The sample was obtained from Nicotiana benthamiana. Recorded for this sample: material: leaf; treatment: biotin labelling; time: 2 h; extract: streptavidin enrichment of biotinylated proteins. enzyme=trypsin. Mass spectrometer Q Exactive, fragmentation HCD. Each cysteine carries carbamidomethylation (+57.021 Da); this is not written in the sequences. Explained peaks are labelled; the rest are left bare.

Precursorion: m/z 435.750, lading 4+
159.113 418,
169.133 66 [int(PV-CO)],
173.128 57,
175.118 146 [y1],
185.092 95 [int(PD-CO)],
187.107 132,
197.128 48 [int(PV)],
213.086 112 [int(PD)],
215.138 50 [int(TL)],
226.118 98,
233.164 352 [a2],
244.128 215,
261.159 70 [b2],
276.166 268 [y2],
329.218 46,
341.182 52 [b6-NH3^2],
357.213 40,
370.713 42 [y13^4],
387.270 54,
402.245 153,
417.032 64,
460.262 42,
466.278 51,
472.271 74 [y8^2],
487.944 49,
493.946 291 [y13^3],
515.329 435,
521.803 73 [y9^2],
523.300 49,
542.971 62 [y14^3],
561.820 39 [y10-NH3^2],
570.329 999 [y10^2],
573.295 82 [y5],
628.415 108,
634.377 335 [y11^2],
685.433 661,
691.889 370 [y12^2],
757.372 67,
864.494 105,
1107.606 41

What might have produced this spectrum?
- IFPDKPVTLRPAETR, probability 99%
Likely co-fragmented peptide: SVGIIGLGR (2+), giving 187.107 b2, 244.128 b3, 357.213 b4, 402.245 y4, 515.329 y5, 628.415 y6, 685.433 y7